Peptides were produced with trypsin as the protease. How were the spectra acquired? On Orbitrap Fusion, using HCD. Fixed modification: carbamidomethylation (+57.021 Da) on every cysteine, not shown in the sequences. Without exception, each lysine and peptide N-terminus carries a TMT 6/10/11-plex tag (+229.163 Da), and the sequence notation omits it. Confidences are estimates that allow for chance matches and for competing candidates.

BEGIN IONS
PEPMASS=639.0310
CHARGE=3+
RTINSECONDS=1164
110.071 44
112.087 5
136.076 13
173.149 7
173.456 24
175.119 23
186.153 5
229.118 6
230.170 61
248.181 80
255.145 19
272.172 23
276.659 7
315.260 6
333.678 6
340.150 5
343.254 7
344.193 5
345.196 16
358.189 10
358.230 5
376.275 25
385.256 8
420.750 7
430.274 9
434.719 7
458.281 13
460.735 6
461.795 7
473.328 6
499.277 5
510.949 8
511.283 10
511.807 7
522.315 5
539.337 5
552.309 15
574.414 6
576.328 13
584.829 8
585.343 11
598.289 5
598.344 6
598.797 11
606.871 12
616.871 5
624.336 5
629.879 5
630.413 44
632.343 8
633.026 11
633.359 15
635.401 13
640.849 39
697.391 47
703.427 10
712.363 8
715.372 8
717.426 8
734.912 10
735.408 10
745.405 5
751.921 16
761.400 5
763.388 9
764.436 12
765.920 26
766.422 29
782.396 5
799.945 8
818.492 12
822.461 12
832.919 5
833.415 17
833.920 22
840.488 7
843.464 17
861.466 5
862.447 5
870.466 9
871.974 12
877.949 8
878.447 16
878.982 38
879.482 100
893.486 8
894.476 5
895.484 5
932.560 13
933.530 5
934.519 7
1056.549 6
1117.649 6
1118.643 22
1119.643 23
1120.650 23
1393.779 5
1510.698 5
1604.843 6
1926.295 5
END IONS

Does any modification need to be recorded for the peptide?
Modifications to report: none.

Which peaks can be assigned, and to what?
230.170 = whole tag | 697.391 = b8 2+ | 110.071 = imm(H) | 640.849 = b7 2+ | 766.422 = b9 2+ M+1 | 765.920 = b9 2+ | 175.119 = y1 | 272.172 = y2 | 255.145 = y2-NH3 | 633.359 = parent-NH3 3+ | 136.076 = imm(Y) | 635.401 = y5 | 576.328 = b6 2+ | 764.436 = y6 | 822.461 = b10 2+ | 633.026 = parent-H2O 3+ | 430.274 = b4 2+ | 893.486 = y7 | 799.945 = y11 2+ | 385.256 = y3 | 511.807 = b5 2+ | 1056.549 = y8 | 112.087 = imm(R-NH3) | 522.315 = y4 | 1393.779 = b8

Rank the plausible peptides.
#1 SANKYEEIHLPR, 0.99

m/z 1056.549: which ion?
m/z 1056.549: y8, the last 8 residues (YEEIHLPR), charge 1+.